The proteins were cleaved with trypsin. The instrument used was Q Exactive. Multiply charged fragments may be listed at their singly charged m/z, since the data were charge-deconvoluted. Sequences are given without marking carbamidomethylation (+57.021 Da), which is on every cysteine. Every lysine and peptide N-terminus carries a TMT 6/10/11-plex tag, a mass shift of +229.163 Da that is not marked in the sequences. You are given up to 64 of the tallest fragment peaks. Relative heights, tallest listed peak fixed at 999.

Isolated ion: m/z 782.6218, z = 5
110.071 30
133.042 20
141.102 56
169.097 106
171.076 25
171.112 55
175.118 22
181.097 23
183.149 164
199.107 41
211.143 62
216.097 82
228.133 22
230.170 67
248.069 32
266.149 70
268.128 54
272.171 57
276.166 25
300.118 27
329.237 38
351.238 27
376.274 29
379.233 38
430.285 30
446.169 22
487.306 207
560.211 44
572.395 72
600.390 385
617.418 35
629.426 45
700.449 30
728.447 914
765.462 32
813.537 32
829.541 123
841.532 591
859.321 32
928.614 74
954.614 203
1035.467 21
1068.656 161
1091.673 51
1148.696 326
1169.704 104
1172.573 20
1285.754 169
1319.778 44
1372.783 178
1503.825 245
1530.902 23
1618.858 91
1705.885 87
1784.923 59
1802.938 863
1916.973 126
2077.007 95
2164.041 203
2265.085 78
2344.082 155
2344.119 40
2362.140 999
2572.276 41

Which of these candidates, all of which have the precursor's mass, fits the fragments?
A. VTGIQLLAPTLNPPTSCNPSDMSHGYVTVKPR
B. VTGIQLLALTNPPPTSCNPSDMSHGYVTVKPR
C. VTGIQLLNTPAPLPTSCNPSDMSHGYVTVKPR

C
Series b and y, matched ions: 25 for A, 25 for B and 28 for C.

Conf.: 0.99
Explained peaks: 2362.140 = y19; 728.447 = b5; 1802.938 = y14; 841.532 = b6; 600.390 = b4; 1148.696 = y8; 1503.825 = y11; 487.306 = b3; 954.614 = b7; 2164.041 = y17; 1372.783 = y10; 1285.754 = y9; 183.149 = internal PL-28; 1068.656 = b8; 1916.973 = y15; 829.541 = y5; 169.097 = internal PA; 1169.704 = b9; 2077.007 = y16; 1618.858 = y12; 1705.885 = y13; 216.097 = internal NT; 2265.085 = y18; 928.614 = y6; 572.395 = a4; 266.149 = internal PAP; 230.170 = intact tag; 211.143 = internal PL; 1784.923 = y14-18; 272.171 = y2; 141.102 = internal PA-28; 171.112 = internal GI; 1091.673 = y7; 629.426 = y3; 1319.778 = b11-18; 560.211 = internal PTSCN; 2572.276 = y21; 199.107 = internal TP; 2344.119 = y19-18; 329.237 = b1; 379.233 = internal PAPL; 248.069 = internal SC; 813.537 = a6; 700.449 = a5; 430.285 = b2; 110.071 = imm(H); 300.118 = internal PSD; 181.097 = internal TP-18; 1530.902 = b13-17; 228.133 = internal LN; 175.118 = y1; 446.169 = internal PTSC; 133.042 = imm(C(cam)); 1172.573 = y19-18(2+)